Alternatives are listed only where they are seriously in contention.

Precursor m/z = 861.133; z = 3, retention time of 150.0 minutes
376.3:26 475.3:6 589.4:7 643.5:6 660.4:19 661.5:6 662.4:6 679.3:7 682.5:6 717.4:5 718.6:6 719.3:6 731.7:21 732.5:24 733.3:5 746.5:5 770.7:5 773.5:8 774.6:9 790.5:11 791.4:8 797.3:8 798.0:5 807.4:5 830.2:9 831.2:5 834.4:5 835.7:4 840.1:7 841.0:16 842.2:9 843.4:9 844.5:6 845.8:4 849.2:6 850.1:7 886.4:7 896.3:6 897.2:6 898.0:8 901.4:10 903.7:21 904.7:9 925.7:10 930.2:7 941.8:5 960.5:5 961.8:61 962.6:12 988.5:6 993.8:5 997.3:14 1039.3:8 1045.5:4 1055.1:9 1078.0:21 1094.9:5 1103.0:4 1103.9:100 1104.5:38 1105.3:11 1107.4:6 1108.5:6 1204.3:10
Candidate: [TMT6plex]-MQQEITFQQVMSQIANVK[TMT6plex] (prob. 90%)
Mods: a TMT 6/10/11-plex tag on the N-terminus and a TMT 6/10/11-plex tag on K18 | Formula: C107[13C]8H191N27[15N]2O33S2 | Theoretical neutral mass: 2580.3810 Da | Species: Homo sapiens | Observed mass: 2580.377 Da | Order not fixed by the main ion series: M1-E4, I5-T6, F7-Q9, V10-M11
Peak identities:
  376.3 y1
  475.3 y2
  643.5 y4-NH3
  660.4 y4
  661.5 y4 13C
  682.5 b9++
  746.5 b4
  773.5 y5
  797.3 b11++
  841.0 b12++
  901.4 y6
  960.5 b6
  961.8 b14++
  997.3 b15++
  1103.9 b17++

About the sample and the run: Sample species: Homo sapiens. The enzyme used for digestion was trypsin. Data were collected with CID fragmentation on Orbitrap Fusion Lumos. Fragment tolerance: 0.5 m/z.